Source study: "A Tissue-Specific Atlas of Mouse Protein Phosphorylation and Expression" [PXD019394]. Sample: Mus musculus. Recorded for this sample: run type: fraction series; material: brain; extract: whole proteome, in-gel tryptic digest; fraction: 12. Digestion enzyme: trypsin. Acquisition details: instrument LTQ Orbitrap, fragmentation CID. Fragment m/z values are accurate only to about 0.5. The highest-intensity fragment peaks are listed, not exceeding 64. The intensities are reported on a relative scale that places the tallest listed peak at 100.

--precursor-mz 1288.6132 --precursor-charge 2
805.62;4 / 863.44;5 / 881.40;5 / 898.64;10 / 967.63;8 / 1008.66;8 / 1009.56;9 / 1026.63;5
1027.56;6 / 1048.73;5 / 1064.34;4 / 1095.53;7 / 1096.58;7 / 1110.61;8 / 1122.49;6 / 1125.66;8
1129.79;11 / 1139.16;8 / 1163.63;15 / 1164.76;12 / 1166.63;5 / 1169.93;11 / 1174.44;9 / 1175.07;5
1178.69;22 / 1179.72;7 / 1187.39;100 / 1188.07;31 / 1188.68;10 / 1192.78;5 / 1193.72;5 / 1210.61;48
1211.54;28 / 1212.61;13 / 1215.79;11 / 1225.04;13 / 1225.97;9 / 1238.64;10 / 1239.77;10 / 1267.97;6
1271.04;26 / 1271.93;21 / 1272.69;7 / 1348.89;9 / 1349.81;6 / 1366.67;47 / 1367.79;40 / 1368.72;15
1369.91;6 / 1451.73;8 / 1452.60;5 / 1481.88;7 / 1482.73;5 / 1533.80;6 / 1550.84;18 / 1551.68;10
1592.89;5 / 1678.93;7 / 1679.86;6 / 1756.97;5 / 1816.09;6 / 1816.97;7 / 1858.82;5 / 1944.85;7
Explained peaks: 805.62 is y14++, 881.40 is y7-NH3+, 898.64 is y7+, 967.63 is b8+, 1008.66 is y8-H2O+, 1009.56 is y17++ or y8-NH3+, 1026.63 is y8+, 1095.53 is b9+, 1125.66 is y9+, 1129.79 is b19++, 1174.44 is y20++, 1187.39 is b20++, 1210.61 is b10+, 1211.54 is b10+ 13C, 1215.79 is b21++ or y21-H2O++, 1238.64 is y10+, 1366.67 is y12+, 1367.79 is y12+ 13C, 1451.73 is b13+, 1452.60 is b13+ 13C, 1481.88 is y13+, 1482.73 is y13+ 13C, 1533.80 is b14-NH3+, 1550.84 is b14+, 1551.68 is b14+ 13C, 1592.89 is y14-NH3+, 1678.93 is b15+, 1679.86 is b15+ 13C, 1756.97 is y15+
Interpretation: KTETVC(+57.02)TFQDGALVQHQQWDGK [99%]
Monoisotopic mass: 2575.2125 Da; Mass error: -0.3 ppm; Matched intensity: 57%; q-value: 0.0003; Protein: Fatty acid-binding protein 5 (Fabp5, Q05816); Residues: 82-103; Stretches of unproven order: K1-T2, E3-T7, G11-A12, H16-W19, G21-K22